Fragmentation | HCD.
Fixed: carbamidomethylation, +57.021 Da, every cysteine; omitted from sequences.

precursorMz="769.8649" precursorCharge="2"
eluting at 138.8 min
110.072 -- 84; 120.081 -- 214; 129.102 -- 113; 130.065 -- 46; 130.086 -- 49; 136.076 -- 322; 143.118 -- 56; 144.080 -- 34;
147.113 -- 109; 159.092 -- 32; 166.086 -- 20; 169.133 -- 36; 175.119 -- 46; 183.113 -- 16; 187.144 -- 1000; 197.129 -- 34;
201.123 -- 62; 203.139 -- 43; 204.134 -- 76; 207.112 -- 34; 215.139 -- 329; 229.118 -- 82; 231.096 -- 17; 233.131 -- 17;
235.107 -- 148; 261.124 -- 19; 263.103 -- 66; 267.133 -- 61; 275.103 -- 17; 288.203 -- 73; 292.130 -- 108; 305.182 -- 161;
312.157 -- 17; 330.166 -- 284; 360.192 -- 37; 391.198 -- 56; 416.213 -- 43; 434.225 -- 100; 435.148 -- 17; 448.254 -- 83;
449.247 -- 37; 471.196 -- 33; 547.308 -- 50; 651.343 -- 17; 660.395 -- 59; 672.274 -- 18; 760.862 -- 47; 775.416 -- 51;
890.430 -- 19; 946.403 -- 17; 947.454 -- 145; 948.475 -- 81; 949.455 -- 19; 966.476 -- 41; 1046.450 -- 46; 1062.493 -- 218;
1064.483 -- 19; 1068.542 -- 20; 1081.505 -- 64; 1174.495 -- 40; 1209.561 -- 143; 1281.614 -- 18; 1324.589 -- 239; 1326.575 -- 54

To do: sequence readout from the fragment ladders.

Precursor: m/z 769.8649; charge: 2+; neutral mass: 1537.715 Da.

y series, read from the C-terminus, starting from water plus a proton (19.018):
y1 147.113: +128.095 = K
y2 204.134: +57.021 = G
y3 305.182: +101.048 = T
y4 434.225: +129.043 = E
y5 547.308: +113.083 = L/I
y6 660.395: +113.087 = L/I
y7 775.416: +115.021 = D
y? 1062.493: +287.077 = residues not identified by this step
y? 1209.561: +147.068 = F
y? 1324.589: +115.028 = D
Delta mass, final y ion to intact peptide (MH+): 214.13 = possibly L/I + T (order not shown)

Reading from the N-terminal end, the b series starts at a proton (1.007):
b2 215.139: +214.132 = possibly L/I + T (order not shown)
b3 330.166: +115.027 = D

Partial sequence: (214.132 Da)DF(287.077 Da)DLLETGK. L = Leu or Ile.

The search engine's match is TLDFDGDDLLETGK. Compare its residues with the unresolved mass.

TL weighs 214.132, for the gap of 214.132.
DGD weighs 287.075, for the gap of 287.077.
The whole peptide comes to 1537.715 Da, against 1537.715 measured.

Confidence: confident
Matched peaks: a2 = 187.144, b2 = 215.139, b3 = 330.166, y12 = 1324.589, y10 = 1062.493, immonium F = 120.081, y3 = 305.182, internal DF-28 = 235.107, y11 = 1209.561, y1-18 = 129.102, y1 = 147.113, y4 = 434.225, internal LD = 229.118, y2 = 204.134, internal DF = 263.103, internal LD-28 = 201.123, y6 = 660.395, y7 = 775.416, y5 = 547.308, y1-17 = 130.086, precursor-18^2 = 760.862, y4-18 = 416.213, b2-18 = 197.129, b3-18 = 312.157, internal ET = 231.096, internal DFDG = 435.148